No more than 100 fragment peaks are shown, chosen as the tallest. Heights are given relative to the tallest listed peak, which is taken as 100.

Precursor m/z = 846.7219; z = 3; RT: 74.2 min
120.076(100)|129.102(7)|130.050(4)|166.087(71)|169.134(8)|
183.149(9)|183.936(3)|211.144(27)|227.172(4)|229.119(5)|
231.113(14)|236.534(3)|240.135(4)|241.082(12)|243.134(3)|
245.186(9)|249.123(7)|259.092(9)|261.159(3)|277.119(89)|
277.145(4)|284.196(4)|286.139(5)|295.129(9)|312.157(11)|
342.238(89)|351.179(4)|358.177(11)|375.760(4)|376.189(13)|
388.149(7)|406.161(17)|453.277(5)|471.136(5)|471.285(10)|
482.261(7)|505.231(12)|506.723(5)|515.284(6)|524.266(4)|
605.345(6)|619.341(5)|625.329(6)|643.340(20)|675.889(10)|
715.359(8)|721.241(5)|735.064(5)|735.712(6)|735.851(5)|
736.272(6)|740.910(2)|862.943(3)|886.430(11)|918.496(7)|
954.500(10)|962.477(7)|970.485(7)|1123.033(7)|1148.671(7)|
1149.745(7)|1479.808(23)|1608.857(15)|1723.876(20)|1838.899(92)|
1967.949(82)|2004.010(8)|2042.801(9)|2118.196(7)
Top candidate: (+42.01)-SEKKQPVDLGLLEEDDEFEEF (very strong)
Formula: C112H168N24O43
Monoisotopic mass: 2537.1697 Da
Precursor mass error: -10.2 ppm
Share of listed intensity explained: 52%
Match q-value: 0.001
Measured neutral mass: 2537.144 Da
Residues whose order the peaks leave open: P6-D8, L9-L11, F18-E19
Ion assignments:
- 166.087: y1
- 295.129: y2
- 130.050: b1
- 259.092: b2
- 515.284: b4
- 643.340: b5
- 954.500: b8
- 619.341: b11^2
- 675.889: b12^2
- 1479.808: b13
- 1608.857: b14
- 1723.876: b15
- 1838.899: b16
- 1967.949: b17
- 277.119: y2-H2O
- 406.161: y3-H2O
- 241.082: b2-H2O
- 625.329: b5-H2O
- 229.119: int(DL)
- 243.134: int(LE)
- 284.196: int(LGL)
- 286.139: int(DLG)
- 312.157: int(PVD)
- 482.261: int(PVDLG)

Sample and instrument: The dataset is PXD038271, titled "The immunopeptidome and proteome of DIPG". In terms of species, the sample is from Homo sapiens. Sample details: strain: SU-DIPG35; material: cultured cells; health: diffuse intrinsic pontine glioma; medium: tumor stem medium; extract: HLA-A2 peptide pull-down (BB7.2); method: Q Exactive Plus, nanoLC-MS/MS DDA. Which protease was used? None; the peptides were measured undigested.